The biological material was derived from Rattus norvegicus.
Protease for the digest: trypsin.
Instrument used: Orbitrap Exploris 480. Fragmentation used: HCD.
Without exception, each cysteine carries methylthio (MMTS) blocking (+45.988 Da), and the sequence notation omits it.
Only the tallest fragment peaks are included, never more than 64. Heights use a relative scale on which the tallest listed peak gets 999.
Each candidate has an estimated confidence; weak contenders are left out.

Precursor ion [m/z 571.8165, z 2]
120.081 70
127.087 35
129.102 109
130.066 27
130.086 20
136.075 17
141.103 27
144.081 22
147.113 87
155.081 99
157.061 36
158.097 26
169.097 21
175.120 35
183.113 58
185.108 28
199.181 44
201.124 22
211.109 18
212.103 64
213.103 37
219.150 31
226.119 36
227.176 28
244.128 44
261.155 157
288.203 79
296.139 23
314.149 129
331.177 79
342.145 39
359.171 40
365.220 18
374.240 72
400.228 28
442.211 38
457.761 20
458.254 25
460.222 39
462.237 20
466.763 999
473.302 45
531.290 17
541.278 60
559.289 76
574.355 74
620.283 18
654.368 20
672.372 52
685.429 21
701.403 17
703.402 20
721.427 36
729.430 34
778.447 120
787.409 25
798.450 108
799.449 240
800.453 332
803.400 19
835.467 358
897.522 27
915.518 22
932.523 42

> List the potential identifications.
[Gln->pyro-Glu]-QVPGGFTVINK (99%)

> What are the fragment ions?
120.081 immonium F; 127.087 internal PG-CO; 129.102 y1-H2O; 130.086 y1-NH3; 147.113 y1; 155.081 internal PG; 183.113 a2; 201.124 internal TV; 211.109 b2; 212.103 internal PGG; 244.128 y2-NH3; 261.155 y2; 359.171 internal PGGF; 374.240 y3; 457.761 y9-H2O++; 458.254 y9-NH3++; 460.222 internal PGGFT; 466.763 y9++; 559.289 internal PGGFTV; 574.355 y5; 721.427 y6; 778.447 y7; 835.467 y8; 932.523 y9